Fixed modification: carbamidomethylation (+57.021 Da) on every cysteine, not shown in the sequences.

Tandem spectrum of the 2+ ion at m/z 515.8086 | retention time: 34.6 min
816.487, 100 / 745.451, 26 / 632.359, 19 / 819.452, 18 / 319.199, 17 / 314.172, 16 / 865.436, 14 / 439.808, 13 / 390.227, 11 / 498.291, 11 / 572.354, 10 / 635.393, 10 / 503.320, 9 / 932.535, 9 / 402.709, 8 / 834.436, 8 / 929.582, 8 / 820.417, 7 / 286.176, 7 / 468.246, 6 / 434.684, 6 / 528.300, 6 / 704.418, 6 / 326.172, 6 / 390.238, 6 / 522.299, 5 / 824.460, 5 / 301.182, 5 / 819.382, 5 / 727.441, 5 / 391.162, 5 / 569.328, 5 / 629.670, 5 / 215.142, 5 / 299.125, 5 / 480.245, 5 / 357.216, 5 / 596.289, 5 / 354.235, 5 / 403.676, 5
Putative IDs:
  TLALELATAK: 99%
Modifications: none | Formula: C46H83N11O15 | Monoisotopic mass: 1029.6070 Da | Explained intensity: 54% | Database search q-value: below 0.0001 | From protein: Hypothetical D-beta-hydroxybutyrate dehydrogenase (BruAb1_1762, Q57BA4) | Organism: Brucella abortus | Residues whose order the peaks leave open: T8-K10
Ion assignments:
816.487, 100 [y8] / 745.451, 26 [y7] / 632.359, 19 [y6] / 819.452, 18 [?] / 319.199, 17 [y3] / 314.172, 16 [int(ALE)] / 865.436, 14 [?] / 439.808, 13 [?] / 390.227, 11 [?] / 498.291, 11 [?] / 572.354, 10 [?] / 635.393, 10 [?] / 503.320, 9 [y5] / 932.535, 9 [?] / 402.709, 8 [?] / 834.436, 8 [?] / 929.582, 8 [y9] / 820.417, 7 [?] / 286.176, 7 [b3] / 468.246, 6 [?] / 434.684, 6 [?] / 528.300, 6 [b5] / 704.418, 6 [?] / 326.172, 6 [?] / 390.238, 6 [y4] / 522.299, 5 [?] / 824.460, 5 [?] / 301.182, 5 [y3-H2O] / 819.382, 5 [?] / 727.441, 5 [y7-H2O] / 391.162, 5 [?] / 569.328, 5 [?] / 629.670, 5 [?] / 215.142, 5 [b2] / 299.125, 5 [?] / 480.245, 5 [?] / 357.216, 5 [int(LATA)] / 596.289, 5 [?] / 354.235, 5 [?] / 403.676, 5 [?]

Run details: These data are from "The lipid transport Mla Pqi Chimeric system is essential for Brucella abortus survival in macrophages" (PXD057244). Sample source (organism): Brucella abortus. Conditions of this sample: material: cell lysate; extract: Strep-tag affinity pull-down of MpcA (MagStrep XT beads). Digestion was done with trypsin. The measurements were made on timsTOF Pro.